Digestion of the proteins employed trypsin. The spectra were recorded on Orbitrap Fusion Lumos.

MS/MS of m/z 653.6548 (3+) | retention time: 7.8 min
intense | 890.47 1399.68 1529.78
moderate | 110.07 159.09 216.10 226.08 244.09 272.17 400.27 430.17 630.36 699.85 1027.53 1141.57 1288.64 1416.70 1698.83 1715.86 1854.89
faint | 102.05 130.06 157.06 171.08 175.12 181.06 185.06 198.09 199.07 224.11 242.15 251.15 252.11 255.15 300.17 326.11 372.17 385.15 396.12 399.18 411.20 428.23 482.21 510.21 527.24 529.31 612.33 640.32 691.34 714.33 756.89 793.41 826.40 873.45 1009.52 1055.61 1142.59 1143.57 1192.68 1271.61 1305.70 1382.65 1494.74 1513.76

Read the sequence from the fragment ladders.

The precursor's neutral mass is 1957.943 Da, given m/z 653.6548 and charge 3+.

Beginning at water plus a proton (19.018), read the y ions from the C-terminus:
y1 175.12: +156.10 = R
y2 272.17: +97.05 = P
y3 400.27: +128.10 = K
y4 529.31: +129.04 = E
y5 630.36: +101.05 = T
y6 793.41: +163.05 = Y
y7 890.47: +97.06 = P
y8 1027.53: +137.06 = H
y9 1141.57: +114.04 = N
y10 1288.64: +147.07 = F
y11 1416.70: +128.06 = Q
y12 1529.78: +113.08 = L/I
y13 1715.86: +186.08 = W
From the final y ion to the full peptide (MH+): 243.09 = tentatively D + Q, or E + N, or G + W, order unknown

Series: b; read from: N-terminus; start: a proton (1.007):
b2 244.09: +243.08 = tentatively D + Q, or E + N, or G + W, order unknown
b3 430.17: +186.08 = W

Sequence with mass gaps: <243.08>WLQFNHPYTEKPR. L stands for leucine or isoleucine, which have the same mass.

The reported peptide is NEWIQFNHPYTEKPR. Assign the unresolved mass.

243.08 Da is NE, whose residues add up to 243.086.
Whole peptide: calculated 1957.943 Da, measured 1957.943.

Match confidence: confident
Annotated peaks: 175.12 [y1+] | 272.17 [y2+] | 400.27 [y3+] | 529.31 [y4+] | 630.36 [y5+] | 793.41 [y6+] | 890.47 [y7+] | 1027.53 [y8+] | 1141.57 [y9+] | 1288.64 [y10+] | 1416.70 [y11+] | 1529.78 [y12+] | 1715.86 [y13+] | 244.09 [b2+] | 430.17 [b3+] | 255.15 [y2-NH3+] | 873.45 [y7-NH3+] | 1009.52 [y8-H2O+] | 1271.61 [y10-NH3+] | 1399.68 [y11-NH3+] | 699.85 [y11-H2O++] | 756.89 [y12-NH3++] | 1698.83 [y13-NH3+] | 226.08 [b2-H2O+] | 216.10 [a2+] | 224.11 [int(NH-CO)] | 242.15 [int(IQ)] | 252.11 [int(NH)] | 300.17 [int(WI)] | 399.18 [int(FNH)] | 428.23 [int(WIQ)] | 527.24 [int(QFNH)] | 102.05 [Imm-E] | 110.07 [Imm-H] | 159.09 [Imm-W]